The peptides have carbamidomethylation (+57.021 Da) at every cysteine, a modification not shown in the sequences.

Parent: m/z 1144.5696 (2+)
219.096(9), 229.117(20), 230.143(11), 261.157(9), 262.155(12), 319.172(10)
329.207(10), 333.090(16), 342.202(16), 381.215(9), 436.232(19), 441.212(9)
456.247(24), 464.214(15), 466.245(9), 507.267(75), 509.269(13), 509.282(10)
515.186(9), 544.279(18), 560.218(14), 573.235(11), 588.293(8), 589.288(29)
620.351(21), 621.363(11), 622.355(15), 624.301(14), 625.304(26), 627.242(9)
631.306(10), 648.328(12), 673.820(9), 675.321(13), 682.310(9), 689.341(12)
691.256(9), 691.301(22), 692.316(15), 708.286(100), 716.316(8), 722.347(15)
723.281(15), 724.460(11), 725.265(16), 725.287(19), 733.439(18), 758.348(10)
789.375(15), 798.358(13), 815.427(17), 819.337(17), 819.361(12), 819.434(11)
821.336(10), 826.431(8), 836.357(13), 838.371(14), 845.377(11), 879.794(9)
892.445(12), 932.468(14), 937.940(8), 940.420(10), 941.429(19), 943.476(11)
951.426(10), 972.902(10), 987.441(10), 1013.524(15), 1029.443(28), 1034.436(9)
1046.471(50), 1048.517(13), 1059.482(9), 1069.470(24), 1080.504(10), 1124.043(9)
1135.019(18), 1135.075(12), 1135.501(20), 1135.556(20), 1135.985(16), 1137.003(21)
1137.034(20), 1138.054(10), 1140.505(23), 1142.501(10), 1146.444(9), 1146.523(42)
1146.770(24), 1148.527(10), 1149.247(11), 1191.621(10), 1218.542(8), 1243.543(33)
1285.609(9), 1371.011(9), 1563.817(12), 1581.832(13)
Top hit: KYGDEDPQLWIQALSYFSK
ID confidence: confident, 99%
Modified residues: none; Theoretical neutral mass: 2287.1161 Da; Precursor error: +3.7 ppm; Bond coverage: 9 of 18; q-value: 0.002; Neutral mass: 2287.125 Da; Residues whose order the peaks leave open: Y2-D4, E5-D6, P7-L9, W10-I11, A13-L14, F17-K19
Assigned peaks: 381.215 y3+ | 544.279 y4+ | 631.306 y5+ | 815.427 y7+ | 943.476 y8+ | 1080.504 y18++ | 464.214 b4+ | 708.286 b6+ | 1046.471 b9+ | 1563.817 y13-NH3+ | 691.256 b6-NH3+ | 1029.443 b9-NH3+ | 1135.556 p-H2O++

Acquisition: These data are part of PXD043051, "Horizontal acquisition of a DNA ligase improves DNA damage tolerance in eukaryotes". The sample originates from Adineta vaga. Recorded for this sample: material: whole animal soluble protein extract. Proteolysis was carried out with trypsin. Instrument = timsTOF Pro.